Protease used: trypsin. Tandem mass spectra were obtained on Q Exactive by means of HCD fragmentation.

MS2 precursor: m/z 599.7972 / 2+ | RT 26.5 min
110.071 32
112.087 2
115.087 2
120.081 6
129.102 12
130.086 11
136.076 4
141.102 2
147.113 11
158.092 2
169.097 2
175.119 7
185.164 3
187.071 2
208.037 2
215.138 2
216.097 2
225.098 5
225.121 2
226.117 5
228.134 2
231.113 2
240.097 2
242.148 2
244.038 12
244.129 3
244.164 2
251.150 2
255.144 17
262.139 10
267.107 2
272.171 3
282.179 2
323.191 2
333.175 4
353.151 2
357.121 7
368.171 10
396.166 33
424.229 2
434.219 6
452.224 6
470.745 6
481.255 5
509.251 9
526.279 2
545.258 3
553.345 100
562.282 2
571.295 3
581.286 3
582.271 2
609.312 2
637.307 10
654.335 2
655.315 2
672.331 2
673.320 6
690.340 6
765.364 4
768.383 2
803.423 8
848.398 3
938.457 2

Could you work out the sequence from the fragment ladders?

Precursor: m/z 599.7972; charge: 2+; neutral mass: 1197.580 Da.

y series read C-terminus first; origin at water plus a proton (19.018):
y1 147.113: +128.095 = K
y2 262.139: +115.026 = D
y3 333.175: +71.036 = A
y4 434.219: +101.044 = T
y5 562.282: +128.063 = Q
y6 690.340: +128.058 = Q
y7 803.423: +113.083 = L/I
Going from the last y ion to the whole peptide (MH+): 395.16 = a gap of unknown composition

Stepping through the b ions from the N-terminus, beginning from a proton (1.007):
b? 396.166: +395.159 = a gap of unknown composition
b? 509.251: +113.085 = L/I
b? 637.307: +128.056 = Q
b? 765.364: +128.057 = Q

That gives <395.159>LQQTADK; these steps do not settle the rest. Any L could be I.

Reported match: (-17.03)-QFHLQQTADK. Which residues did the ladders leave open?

(-17.03)-QFH accounts for the 395.159 gap (calc. 395.159).
Peptide mass: 1197.578 Da (calculated).

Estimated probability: 99%
Peaks accounted for:
mz,ion
110.071,imm H
120.081,imm F
129.102,y1-H2O
130.086,y1-NH3
147.113,y1
187.071,int. AD
231.113,a2
242.148,int. LQ
244.129,y2-H2O
251.150,int. HL
262.139,y2
333.175,y3
368.171,a3
396.166,b3
434.219,y4
470.745,y8(2+)
481.255,a4
509.251,b4
526.279,int. FHLQ
545.258,y5-NH3
562.282,y5
609.312,a5
637.307,b5
672.331,y6-H2O
673.320,y6-NH3
690.340,y6
765.364,b6
803.423,y7
848.398,b7-H2O